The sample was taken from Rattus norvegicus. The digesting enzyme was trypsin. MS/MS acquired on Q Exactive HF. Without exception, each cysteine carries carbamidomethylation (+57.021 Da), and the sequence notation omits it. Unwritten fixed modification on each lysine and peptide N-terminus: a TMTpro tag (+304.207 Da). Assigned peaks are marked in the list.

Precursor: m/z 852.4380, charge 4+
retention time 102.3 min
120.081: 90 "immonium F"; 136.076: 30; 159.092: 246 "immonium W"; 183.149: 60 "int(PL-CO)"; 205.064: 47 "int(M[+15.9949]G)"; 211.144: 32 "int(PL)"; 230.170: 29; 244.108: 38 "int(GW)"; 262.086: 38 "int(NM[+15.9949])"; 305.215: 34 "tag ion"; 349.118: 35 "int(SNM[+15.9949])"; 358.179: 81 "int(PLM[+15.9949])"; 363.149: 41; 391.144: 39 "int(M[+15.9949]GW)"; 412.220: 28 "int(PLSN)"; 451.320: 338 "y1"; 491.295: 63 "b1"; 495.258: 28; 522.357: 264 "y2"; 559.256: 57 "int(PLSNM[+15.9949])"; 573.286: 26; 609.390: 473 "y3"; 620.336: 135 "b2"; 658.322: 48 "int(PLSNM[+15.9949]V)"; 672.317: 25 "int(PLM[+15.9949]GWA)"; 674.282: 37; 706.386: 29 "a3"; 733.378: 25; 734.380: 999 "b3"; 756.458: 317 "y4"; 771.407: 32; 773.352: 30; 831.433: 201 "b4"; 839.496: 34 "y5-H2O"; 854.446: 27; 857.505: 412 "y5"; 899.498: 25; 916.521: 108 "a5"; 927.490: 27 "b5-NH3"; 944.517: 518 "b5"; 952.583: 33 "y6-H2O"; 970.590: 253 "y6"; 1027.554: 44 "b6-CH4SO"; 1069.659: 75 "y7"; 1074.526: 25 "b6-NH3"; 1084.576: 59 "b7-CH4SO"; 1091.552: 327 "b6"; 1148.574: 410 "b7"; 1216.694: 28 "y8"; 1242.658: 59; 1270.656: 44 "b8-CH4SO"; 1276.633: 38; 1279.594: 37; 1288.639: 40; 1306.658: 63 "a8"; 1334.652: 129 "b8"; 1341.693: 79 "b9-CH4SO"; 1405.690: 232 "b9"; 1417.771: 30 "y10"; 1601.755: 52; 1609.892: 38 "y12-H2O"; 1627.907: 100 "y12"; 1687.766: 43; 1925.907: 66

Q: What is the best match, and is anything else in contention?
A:
  WENPLM[+15.9949]GWASTADPLSNM[+15.9949]VLTFSAK, probability 99%

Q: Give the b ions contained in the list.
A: b1, b2, b3, b4, b5, b6, b7, b8 and b9.

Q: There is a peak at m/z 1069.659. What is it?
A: The m/z 1069.659 peak is y7, meaning the last 7 residues (VLTFSAK), charge 1+.

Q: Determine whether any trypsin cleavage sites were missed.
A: Missed cleavages: none.

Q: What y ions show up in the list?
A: y1, y2, y3, y4, y5, y6, y7, y8, y10 and y12.